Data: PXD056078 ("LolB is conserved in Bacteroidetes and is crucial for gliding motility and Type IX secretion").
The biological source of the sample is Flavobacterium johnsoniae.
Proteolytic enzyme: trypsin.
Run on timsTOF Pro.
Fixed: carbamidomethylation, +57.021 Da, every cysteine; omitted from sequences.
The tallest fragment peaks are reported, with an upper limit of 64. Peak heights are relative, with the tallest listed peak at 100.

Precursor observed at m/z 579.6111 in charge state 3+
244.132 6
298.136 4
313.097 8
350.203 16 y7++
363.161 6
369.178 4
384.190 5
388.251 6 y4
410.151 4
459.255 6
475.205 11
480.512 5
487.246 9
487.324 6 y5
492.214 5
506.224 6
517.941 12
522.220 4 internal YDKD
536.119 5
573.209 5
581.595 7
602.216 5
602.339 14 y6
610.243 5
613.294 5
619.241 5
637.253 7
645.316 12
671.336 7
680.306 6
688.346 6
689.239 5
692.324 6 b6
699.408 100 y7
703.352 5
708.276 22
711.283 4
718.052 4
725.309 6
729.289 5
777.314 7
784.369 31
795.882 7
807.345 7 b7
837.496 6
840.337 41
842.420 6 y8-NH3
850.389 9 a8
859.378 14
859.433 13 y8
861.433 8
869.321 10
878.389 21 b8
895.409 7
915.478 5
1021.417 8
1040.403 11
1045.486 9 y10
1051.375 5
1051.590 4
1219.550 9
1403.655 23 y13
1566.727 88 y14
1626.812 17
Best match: GIYDKDDACPDVAGLK (near certain)
PTMs: only the fixed ones
Chemical formula: C74H117N19O27S
Calculated monoisotopic mass: 1735.8087 Da
Error: +1.6 ppm
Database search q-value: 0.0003
Neutral mass: 1735.811 Da
Order not fixed by the main ion series: G1-I2, D4-D6, A13-K16